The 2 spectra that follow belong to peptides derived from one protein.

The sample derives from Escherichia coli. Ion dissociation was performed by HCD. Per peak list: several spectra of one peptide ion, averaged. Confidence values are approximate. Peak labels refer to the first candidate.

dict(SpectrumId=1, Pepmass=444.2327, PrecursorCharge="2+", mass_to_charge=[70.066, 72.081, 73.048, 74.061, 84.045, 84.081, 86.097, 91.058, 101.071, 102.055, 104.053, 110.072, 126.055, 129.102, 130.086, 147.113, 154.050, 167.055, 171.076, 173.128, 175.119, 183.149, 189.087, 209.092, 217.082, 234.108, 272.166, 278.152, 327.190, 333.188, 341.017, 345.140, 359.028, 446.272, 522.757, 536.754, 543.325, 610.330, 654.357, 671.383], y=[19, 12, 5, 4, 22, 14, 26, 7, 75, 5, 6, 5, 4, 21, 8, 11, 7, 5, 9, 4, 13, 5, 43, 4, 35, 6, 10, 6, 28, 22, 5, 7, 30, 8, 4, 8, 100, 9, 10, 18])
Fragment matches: y1 +R (175.12), y3 +GT (333.19), y4 +I (446.27), y5 +P (543.33), y5²⁺ (272.17), y6 +Q (671.38), b2 +SE (217.08), b3 +Q (345.14), y6-NH3 (654.36), y6-H2O²⁺ (327.19), a2 (189.09), Imm-P (70.07), Imm-T (74.06), Imm-E-H2O (84.05), Imm-L/I (86.10), Imm-Q (101.07), Imm-E (102.06)
Best hit: SEQPIGTR (0.99)

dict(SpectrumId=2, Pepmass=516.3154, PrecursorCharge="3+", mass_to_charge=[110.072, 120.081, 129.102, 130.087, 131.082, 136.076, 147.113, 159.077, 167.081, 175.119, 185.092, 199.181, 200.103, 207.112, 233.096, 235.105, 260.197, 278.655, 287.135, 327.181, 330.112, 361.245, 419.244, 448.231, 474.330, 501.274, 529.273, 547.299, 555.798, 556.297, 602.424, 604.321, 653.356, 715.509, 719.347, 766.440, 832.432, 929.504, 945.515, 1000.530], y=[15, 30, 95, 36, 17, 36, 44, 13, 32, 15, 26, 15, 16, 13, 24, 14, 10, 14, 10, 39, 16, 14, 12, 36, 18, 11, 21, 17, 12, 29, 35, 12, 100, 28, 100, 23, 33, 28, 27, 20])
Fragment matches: y1 +K (147.11), y2 +I (260.20), y3 +T (361.25), y4 +I (474.33), y5 +K (602.42), y6 +I (715.51), b4 (448.23), b5 +V (547.30), b6 +G (604.32), b7 +D (719.35), b8 +I (832.43), b9 +I (945.52), y1-H2O (129.10), y1-NH3 (130.09), int YA-CO (207.11), int YA (235.11), Imm-Y (136.08)
Best hit: RYAGVGDIIKITIK (0.99)

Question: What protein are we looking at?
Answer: Large ribosomal subunit protein uL14 (rplN, P0ADY3).

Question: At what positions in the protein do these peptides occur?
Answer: RYAGVGDIIKITIK (31-44), SEQPIGTR (91-98).

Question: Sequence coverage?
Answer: Of the 123 residues in the protein, the peptides cover 22, or 18%.